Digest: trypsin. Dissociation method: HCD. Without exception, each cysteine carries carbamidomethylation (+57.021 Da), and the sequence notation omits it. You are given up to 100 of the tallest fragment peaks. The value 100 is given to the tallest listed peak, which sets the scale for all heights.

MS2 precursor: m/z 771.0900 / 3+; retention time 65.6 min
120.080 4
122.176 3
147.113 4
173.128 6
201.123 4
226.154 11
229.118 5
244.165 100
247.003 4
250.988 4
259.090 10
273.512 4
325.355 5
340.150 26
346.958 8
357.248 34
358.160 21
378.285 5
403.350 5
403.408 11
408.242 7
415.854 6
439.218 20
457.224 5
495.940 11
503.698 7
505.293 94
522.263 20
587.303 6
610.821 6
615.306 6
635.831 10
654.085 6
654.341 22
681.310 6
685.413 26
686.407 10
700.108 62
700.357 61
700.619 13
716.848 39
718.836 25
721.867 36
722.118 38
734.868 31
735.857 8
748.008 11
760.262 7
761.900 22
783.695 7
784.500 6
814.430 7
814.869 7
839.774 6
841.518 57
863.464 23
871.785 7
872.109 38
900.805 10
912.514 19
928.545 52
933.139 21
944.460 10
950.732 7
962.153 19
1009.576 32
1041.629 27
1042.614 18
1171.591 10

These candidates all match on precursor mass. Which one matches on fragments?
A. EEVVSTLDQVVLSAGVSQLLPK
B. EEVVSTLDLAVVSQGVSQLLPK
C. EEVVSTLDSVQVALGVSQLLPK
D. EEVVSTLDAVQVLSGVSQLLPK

D, EEVVSTLDAVQVLSGVSQLLPK.

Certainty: 99%
Fragment matches: 244.165: y2; 841.518: y8; 928.545: y9; 357.248: y3; 1041.629: y10; 340.150: b3-18; 685.413: y6; 358.160: b3; 439.218: b4-18; 226.154: y2-18; 259.090: b2; 944.460: b9; 1171.591: b11; 784.500: y7; 457.224: b4; 147.113: y1